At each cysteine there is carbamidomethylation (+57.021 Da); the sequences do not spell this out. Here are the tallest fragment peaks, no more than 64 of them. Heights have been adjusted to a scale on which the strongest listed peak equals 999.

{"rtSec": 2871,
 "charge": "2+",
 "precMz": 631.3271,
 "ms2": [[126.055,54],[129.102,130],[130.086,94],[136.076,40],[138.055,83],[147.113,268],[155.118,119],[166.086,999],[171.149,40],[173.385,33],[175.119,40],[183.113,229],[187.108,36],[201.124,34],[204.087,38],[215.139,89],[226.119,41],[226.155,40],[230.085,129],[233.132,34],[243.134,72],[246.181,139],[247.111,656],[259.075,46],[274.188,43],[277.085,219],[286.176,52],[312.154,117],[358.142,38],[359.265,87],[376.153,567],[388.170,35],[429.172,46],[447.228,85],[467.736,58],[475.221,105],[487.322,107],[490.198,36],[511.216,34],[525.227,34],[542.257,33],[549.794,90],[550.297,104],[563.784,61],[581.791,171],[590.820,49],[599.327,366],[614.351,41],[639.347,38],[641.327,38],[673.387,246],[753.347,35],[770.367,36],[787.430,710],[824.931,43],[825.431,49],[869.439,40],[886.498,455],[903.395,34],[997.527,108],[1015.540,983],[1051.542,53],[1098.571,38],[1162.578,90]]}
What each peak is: 129.102 y(1)-H2O; 130.086 y(1)-NH3; 147.113 y(1); 183.113 b(2)-CH4SO; 246.181 y(2); 247.111 b(2); 259.075 internal M[Oxidation]E-H2O; 277.085 internal M[Oxidation]E; 312.154 b(3)-CH4SO; 358.142 b(3)-H2O; 359.265 y(3); 376.153 b(3); 429.172 internal NGEQ; 447.228 a(4); 475.221 b(4); 487.322 y(4); 490.198 internal M[Oxidation]EVN; 549.794 y(10)-CH4SO^2+; 550.297 y(10)-CH4SO^2+ isotope; 581.791 y(10)^2+; 599.327 parent-CH4SO^2+; 673.387 y(6); 787.430 y(7); 886.498 y(8); 903.395 b(8); 997.527 y(9)-H2O; 1015.540 y(9); 1051.542 b(10)-CH4SO; 1098.571 y(10)-CH4SO; 1162.578 y(10)
Match: VM[Oxidation]EVNGEQLVK (prob. 99%)
Precursor mass error: +1.0 ppm | Bonds covered: 9 of 10 | Measured neutral mass: 1260.640 Da | Residues whose order the peaks leave open: G6-E7

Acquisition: Recorded for this sample: organism: human gut microbiota; material: fecal microbes (stool). Proteins were proteolysed with trypsin. Acquired on Orbitrap Fusion with HCD.